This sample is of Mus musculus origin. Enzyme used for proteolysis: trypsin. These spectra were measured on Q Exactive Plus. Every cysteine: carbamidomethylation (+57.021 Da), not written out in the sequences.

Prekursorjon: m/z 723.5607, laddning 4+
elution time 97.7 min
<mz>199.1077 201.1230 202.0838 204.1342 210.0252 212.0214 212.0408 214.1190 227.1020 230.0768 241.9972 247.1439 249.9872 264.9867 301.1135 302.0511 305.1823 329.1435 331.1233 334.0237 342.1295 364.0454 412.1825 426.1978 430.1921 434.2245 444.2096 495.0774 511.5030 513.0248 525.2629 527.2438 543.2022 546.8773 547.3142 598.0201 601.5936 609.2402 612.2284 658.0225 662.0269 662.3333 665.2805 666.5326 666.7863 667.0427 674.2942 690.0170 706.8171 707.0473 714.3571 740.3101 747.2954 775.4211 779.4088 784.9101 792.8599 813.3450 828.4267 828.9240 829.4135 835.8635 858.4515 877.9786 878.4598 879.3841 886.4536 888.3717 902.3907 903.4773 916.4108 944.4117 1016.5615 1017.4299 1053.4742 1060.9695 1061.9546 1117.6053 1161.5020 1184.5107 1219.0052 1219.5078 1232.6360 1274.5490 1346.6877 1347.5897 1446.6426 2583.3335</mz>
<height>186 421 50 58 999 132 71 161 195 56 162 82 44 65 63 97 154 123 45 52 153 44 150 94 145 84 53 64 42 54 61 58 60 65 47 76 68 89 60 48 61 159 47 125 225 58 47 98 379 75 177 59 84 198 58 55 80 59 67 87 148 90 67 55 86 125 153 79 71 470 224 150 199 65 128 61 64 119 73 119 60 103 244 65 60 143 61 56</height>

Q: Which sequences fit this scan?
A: EVPEDSNSFESSHVYMHSDYNVYR 0.99

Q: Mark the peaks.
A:
201.1230 a2
666.7863 y22^4 M+1
916.4108 y7
714.3571 y5
1347.5897 y10
1053.4742 y8
879.3841 y14^2
666.5326 y22^4
1184.5107 y9
1219.5078 y20^2 M+1
835.8635 y13^2
888.3717 y22^3
1161.5020 y19^2
1017.4299 y16^2
1274.5490 y21-H2O^2
1060.9695 y17^2
1446.6426 y11
1219.0052 y20^2
527.2438 y8^2
667.0427 y22^4 M+2
665.2805 y10-H2O^2
674.2942 y10^2